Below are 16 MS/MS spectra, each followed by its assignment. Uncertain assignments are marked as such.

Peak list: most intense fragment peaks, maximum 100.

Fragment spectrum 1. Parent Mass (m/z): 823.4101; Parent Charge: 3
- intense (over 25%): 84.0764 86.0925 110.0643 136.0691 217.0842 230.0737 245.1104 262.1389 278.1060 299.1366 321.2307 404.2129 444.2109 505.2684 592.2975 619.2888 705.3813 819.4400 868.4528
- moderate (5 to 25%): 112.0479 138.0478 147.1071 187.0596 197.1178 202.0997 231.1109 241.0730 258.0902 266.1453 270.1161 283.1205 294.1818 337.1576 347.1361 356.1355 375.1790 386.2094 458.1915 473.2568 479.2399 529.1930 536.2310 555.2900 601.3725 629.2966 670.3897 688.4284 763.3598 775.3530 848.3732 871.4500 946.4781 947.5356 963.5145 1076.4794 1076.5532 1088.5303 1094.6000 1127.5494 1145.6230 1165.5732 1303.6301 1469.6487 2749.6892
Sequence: KPIYVSMGSMAASGGYYISTAADK, probability 90%
What each peak is: 262.1389 is y2, 404.2129 is y4, 505.2684 is y5, 592.2975 is y6, 705.3813 is y7, 868.4528 is y8, 1088.5303 is y10, 1303.6301 is y13, 601.3725 is b5, 819.4400 is b7, 963.5145 is b9, 1165.5732 is b11, 245.1104 is y2-NH3, 386.2094 is y4-H2O, 1127.5494 is y11-H2O, 321.2307 is b3-H2O, 670.3897 is b6-H2O, 946.4781 is b9-NH3

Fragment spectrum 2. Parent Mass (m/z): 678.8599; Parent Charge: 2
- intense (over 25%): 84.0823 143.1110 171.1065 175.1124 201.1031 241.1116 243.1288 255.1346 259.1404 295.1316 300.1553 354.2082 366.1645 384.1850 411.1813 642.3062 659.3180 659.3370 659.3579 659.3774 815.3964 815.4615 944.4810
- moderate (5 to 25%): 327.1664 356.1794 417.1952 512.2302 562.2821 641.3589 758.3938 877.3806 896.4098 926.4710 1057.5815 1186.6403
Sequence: VAELEGVPGASATR, probability 60%
What each peak is: 659.3370 is y7, 944.4810 is y10, 1057.5815 is y11, 300.1553 is b3, 259.1404 is y2-NH3, 926.4710 is y10-H2O, 384.1850 is PGASA internal

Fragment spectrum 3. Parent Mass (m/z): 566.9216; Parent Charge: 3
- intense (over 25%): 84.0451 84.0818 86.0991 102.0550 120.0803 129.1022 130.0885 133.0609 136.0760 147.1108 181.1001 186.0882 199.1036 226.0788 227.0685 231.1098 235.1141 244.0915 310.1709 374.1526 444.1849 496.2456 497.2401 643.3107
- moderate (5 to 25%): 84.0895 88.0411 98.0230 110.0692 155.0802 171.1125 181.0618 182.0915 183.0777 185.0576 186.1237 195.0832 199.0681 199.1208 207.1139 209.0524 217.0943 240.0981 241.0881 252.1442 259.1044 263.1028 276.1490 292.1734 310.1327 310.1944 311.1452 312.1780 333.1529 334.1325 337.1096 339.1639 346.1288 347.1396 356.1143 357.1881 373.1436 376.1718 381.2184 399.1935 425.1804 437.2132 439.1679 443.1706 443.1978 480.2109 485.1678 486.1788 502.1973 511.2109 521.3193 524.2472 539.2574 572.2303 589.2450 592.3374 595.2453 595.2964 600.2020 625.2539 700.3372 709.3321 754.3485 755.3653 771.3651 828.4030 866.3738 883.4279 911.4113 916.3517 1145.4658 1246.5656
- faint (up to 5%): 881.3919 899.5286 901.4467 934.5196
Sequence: DQLPTEDEQFDAYK, probability 99%
What each peak is: 147.1108 is y1, 310.1709 is y2, 381.2184 is y3, 496.2456 is y4, 643.3107 is y5, 771.3651 is y6, 244.0915 is b2, 129.1022 is y1-H2O, 130.0885 is y1-NH3, 754.3485 is y6-NH3, 226.0788 is b2-H2O, 227.0685 is b2-NH3, 339.1639 is b3-H2O, 84.0451 is Imm-E-H2O, 84.0818 is Imm-K-NH3, 86.0991 is Imm-L/I, 102.0550 is Imm-E, 120.0803 is Imm-F, 136.0760 is Imm-Y

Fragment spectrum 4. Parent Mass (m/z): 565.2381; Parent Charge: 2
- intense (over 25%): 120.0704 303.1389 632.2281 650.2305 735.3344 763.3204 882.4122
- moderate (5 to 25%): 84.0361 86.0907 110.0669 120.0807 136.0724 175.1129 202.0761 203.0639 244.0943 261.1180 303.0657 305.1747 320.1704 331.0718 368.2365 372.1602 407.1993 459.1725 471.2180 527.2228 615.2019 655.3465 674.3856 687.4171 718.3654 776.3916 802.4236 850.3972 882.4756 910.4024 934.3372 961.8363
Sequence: YRSY(+79.97)LFNS, probability 85% / YRS(+79.97)YLFNS, probability 10%
What each peak is under the best match: 320.1704 is b2, 407.1993 is b3, 650.2305 is b4, 763.3204 is b5, 910.4024 is b6, 203.0639 is y2-NH3, 632.2281 is b4-H2O, 120.0807 is Imm-F

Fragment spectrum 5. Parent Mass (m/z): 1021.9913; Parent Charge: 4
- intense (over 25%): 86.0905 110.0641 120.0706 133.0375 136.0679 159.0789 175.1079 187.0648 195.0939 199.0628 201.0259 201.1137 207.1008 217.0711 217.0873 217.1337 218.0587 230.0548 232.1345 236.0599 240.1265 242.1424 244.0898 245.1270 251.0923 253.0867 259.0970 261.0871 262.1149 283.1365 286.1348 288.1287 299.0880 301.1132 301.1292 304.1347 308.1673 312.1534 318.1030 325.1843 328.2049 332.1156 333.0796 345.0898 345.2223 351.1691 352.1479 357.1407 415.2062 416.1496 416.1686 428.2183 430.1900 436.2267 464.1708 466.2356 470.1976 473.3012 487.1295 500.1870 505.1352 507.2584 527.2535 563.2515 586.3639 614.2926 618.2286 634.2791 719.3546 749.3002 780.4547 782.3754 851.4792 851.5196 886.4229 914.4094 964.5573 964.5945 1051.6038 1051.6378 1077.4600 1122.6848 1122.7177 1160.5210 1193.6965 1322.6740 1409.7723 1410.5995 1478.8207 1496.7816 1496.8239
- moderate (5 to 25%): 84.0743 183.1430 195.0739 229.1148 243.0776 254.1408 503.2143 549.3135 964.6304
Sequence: DSFNVVDHYTYSIC(+57.02)GDGDLMEGISSEAASLAGHLQLGR, probability 90%
What each peak is: 345.2223 is y3, 586.3639 is y5, 780.4547 is y7, 851.4792 is y8, 964.5573 is y9, 1051.6038 is y10, 1193.6965 is y12, 1409.7723 is y14, 1496.7816 is y15, 886.4229 is y26^3+, 464.1708 is b4, 563.2515 is b5, 914.4094 is b8, 1077.4600 is b9, 1160.5210 is b10-H2O, 1410.5995 is b12-H2O, 352.1479 is TYS internal, 436.2267 is GHLQ internal

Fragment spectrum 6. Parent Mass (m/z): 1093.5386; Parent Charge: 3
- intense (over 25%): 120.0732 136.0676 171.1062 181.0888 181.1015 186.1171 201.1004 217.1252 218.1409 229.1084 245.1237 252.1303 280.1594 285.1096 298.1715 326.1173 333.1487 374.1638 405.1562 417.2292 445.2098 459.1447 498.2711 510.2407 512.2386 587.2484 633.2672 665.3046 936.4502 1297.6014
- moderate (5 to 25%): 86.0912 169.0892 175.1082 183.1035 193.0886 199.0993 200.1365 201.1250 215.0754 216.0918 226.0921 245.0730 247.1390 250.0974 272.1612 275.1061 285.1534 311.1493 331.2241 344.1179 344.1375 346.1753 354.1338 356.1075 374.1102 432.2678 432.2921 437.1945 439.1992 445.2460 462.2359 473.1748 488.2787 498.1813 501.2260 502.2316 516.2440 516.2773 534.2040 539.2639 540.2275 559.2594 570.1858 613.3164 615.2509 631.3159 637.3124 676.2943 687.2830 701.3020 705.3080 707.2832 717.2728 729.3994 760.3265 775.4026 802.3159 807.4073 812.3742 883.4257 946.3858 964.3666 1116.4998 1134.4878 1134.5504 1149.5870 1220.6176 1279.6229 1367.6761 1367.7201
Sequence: AVTGGSC(+57.02)PFEAGYFVAPTVFANVEDEMTIAK, probability 60%
What each peak is: 432.2921 is y4, 807.4073 is y7, 936.4502 is y8, 1220.6176 is y11, 1367.6761 is y12, 272.1612 is b3, 633.2672 is b7, 1134.4878 is b12, 201.1250 is y2-NH3, 775.4026 is y14-H2O^2+, 615.2509 is b7-H2O, 1116.4998 is b12-H2O

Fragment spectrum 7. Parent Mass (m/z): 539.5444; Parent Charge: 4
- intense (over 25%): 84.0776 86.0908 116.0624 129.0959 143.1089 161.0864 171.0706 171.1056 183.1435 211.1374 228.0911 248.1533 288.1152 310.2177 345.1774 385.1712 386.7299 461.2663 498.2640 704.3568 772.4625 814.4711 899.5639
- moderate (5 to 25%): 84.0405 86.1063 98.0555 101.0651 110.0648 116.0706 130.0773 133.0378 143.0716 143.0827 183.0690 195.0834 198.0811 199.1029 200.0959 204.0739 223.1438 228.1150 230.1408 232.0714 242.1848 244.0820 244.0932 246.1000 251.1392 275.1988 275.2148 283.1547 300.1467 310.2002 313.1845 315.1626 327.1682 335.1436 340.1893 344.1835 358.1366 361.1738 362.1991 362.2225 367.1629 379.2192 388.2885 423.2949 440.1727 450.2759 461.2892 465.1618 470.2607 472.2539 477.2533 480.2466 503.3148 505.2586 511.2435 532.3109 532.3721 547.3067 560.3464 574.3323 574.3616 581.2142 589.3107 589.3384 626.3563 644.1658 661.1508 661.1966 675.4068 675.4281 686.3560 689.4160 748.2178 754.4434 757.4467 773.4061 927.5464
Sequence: none found

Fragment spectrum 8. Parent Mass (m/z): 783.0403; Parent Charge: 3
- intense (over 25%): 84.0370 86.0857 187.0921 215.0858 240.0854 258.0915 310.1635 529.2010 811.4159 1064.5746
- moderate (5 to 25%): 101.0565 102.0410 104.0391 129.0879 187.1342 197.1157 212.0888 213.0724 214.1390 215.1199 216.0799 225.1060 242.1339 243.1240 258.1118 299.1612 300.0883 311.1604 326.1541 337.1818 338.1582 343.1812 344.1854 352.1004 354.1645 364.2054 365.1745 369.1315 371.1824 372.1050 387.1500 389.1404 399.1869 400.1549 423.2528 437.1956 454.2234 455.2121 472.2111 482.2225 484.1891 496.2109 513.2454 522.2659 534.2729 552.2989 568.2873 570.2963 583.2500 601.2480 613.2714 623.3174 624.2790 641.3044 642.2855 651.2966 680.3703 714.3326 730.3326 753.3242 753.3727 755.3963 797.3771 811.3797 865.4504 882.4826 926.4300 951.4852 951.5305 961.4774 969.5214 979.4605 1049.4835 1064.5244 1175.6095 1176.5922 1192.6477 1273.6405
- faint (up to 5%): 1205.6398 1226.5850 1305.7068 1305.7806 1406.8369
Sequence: DVEQELETLQLS(+79.97)AMQEIYK, probability 60% / DVEQELET(+79.97)LQLSAMQEIYK, probability 15%
What each peak is under the best match: 423.2528 is y3, 552.2989 is y4, 680.3703 is y5, 811.4159 is y6, 472.2111 is b4, 601.2480 is b5, 714.3326 is b6, 1064.5244 is y9-H3PO4, 1305.7068 is y11-H3PO4

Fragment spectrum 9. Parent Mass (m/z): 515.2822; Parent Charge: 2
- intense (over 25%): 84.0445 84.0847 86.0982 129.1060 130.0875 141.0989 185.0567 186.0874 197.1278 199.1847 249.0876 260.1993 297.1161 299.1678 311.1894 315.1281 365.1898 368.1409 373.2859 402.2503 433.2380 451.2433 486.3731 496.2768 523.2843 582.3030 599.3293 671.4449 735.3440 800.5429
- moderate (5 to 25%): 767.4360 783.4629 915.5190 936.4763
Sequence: NDEGQLLLK, probability 90%
What each peak is: 260.1993 is y2, 373.2859 is y3, 486.3731 is y4, 671.4449 is y6, 915.5190 is y8, 130.0875 is y1-NH3, 783.4629 is y7-NH3, 84.0445 is Imm-E-H2O, 86.0982 is Imm-L/I

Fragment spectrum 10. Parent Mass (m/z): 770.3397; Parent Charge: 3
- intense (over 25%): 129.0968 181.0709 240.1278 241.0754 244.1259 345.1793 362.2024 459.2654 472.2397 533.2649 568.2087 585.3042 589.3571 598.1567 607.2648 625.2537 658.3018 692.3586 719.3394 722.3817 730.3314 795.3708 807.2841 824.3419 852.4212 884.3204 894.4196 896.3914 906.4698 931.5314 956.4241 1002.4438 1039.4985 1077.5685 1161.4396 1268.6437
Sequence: unidentified

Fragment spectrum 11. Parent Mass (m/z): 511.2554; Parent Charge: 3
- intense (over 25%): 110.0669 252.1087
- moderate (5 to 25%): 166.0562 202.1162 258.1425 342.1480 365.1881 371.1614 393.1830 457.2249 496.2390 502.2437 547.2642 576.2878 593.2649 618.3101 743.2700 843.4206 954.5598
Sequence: HNHLHGFLYHEK, probability 75%
What each peak is: 576.2878 is y4, 252.1087 is b2, 502.2437 is b4, 258.1425 is y2-H2O, 371.1614 is b3-H2O

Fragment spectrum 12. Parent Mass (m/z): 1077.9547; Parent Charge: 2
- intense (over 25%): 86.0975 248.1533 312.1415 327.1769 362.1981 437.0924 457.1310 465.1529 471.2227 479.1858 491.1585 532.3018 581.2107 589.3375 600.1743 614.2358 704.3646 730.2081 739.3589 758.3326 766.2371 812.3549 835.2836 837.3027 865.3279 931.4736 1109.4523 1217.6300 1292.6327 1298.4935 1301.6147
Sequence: no peptide assigned

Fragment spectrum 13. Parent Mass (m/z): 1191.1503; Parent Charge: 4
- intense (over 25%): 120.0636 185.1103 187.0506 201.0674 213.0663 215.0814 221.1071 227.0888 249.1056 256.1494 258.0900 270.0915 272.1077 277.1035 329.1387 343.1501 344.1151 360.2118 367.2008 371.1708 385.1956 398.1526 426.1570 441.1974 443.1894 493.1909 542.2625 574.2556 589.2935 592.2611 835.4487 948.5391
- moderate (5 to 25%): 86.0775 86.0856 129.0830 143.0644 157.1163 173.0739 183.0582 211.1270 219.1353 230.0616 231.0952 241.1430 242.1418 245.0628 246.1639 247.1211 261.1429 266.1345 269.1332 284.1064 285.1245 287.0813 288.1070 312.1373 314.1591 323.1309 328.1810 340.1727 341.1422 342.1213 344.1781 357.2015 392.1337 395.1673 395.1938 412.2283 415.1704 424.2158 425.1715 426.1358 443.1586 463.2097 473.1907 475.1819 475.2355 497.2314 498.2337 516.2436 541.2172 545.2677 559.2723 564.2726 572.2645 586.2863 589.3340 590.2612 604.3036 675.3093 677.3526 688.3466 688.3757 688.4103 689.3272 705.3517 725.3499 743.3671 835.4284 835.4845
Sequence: none found

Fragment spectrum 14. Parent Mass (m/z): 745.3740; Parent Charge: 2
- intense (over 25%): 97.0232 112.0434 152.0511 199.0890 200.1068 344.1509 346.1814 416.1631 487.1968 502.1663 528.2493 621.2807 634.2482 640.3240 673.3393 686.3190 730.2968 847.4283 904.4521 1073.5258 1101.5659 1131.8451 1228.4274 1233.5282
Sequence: unknown

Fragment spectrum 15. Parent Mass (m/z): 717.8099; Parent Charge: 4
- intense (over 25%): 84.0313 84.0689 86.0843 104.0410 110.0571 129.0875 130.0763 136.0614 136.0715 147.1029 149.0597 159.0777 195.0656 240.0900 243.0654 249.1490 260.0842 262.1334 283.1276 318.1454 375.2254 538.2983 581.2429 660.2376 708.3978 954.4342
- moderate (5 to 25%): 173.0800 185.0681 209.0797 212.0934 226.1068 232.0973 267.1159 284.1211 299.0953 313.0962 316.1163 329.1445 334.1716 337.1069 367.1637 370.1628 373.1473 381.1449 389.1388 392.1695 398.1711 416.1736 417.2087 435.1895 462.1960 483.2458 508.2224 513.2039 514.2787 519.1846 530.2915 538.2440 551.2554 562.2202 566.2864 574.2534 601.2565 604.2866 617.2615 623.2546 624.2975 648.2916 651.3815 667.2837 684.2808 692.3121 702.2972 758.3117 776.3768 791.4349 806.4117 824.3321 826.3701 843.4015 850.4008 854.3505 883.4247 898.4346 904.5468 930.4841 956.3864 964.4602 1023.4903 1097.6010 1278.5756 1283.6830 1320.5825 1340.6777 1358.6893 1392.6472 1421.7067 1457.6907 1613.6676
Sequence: unassigned

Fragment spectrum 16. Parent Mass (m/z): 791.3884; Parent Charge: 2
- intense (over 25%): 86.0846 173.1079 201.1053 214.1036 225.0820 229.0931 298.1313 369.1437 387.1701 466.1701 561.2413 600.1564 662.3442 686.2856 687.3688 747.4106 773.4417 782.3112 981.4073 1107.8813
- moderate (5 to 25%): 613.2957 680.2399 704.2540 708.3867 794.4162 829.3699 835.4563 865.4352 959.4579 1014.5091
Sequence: no peptide assigned

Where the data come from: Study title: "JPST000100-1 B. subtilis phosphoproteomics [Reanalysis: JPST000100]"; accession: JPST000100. The sample derives from Bacillus subtilis. Enzyme: trypsin. Note that the instrument was TripleTOF 5600.